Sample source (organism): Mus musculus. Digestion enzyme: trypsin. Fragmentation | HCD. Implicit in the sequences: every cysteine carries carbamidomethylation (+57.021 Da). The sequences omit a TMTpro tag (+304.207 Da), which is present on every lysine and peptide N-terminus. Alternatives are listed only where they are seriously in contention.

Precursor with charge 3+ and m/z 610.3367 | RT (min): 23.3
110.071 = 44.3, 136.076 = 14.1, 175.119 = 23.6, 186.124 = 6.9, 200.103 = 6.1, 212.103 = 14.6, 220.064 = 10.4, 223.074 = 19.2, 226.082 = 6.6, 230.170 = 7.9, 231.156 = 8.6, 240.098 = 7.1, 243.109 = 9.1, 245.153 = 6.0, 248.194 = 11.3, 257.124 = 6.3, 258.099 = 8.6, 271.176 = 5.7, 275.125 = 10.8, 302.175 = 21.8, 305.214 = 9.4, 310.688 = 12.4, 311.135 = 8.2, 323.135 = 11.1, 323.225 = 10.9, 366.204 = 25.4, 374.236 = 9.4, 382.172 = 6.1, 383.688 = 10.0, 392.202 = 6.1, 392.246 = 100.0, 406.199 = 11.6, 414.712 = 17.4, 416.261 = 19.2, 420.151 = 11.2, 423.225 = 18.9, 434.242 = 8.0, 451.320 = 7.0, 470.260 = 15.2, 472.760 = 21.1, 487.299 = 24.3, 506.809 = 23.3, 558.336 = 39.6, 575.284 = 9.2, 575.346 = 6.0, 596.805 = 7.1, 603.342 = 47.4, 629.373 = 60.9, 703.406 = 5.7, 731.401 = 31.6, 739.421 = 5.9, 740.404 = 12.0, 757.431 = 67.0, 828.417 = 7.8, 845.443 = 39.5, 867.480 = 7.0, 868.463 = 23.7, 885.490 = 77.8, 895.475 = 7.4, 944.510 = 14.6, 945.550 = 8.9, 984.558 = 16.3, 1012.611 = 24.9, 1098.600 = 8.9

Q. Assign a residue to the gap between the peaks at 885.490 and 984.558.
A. The separation is 99.068, consistent with valine (V) at residue mass 99.068.

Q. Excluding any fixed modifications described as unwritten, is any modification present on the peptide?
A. None.

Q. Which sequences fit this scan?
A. SPNQNVQQAAAGALR - 99%

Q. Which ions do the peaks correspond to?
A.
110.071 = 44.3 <?>, 136.076 = 14.1 <?>, 175.119 = 23.6 <y1>, 186.124 = 6.9 <?>, 200.103 = 6.1 <int(QA)>, 212.103 = 14.6 <int(PN)>, 220.064 = 10.4 <?>, 223.074 = 19.2 <?>, 226.082 = 6.6 <?>, 230.170 = 7.9 <?>, 231.156 = 8.6 <?>, 240.098 = 7.1 <?>, 243.109 = 9.1 <int(NQ)>, 245.153 = 6.0 <?>, 248.194 = 11.3 <?>, 257.124 = 6.3 <int(QQ)>, 258.099 = 8.6 <?>, 271.176 = 5.7 <y2-NH3>, 275.125 = 10.8 <?>, 302.175 = 21.8 <?>, 305.214 = 9.4 <whole tag>, 310.688 = 12.4 <?>, 311.135 = 8.2 <?>, 323.135 = 11.1 <?>, 323.225 = 10.9 <?>, 366.204 = 25.4 <?>, 374.236 = 9.4 <?>, 382.172 = 6.1 <?>, 383.688 = 10.0 <?>, 392.202 = 6.1 <?>, 392.246 = 100.0 <b1>, 406.199 = 11.6 <?>, 414.712 = 17.4 <?>, 416.261 = 19.2 <y4>, 420.151 = 11.2 <?>, 423.225 = 18.9 <?>, 434.242 = 8.0 <?>, 451.320 = 7.0 <?>, 470.260 = 15.2 <?>, 472.760 = 21.1 <?>, 487.299 = 24.3 <y5>, 506.809 = 23.3 <?>, 558.336 = 39.6 <y6>, 575.284 = 9.2 <?>, 575.346 = 6.0 <a3>, 596.805 = 7.1 <?>, 603.342 = 47.4 <b3>, 629.373 = 60.9 <y7>, 703.406 = 5.7 <a4>, 731.401 = 31.6 <b4>, 739.421 = 5.9 <?>, 740.404 = 12.0 <y8-NH3>, 757.431 = 67.0 <y8>, 828.417 = 7.8 <b5-NH3>, 845.443 = 39.5 <b5>, 867.480 = 7.0 <?>, 868.463 = 23.7 <y9-NH3>, 885.490 = 77.8 <y9>, 895.475 = 7.4 <?>, 944.510 = 14.6 <b6>, 945.550 = 8.9 <?>, 984.558 = 16.3 <y10>, 1012.611 = 24.9 <?>, 1098.600 = 8.9 <y11>

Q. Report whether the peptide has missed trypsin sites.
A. Zero.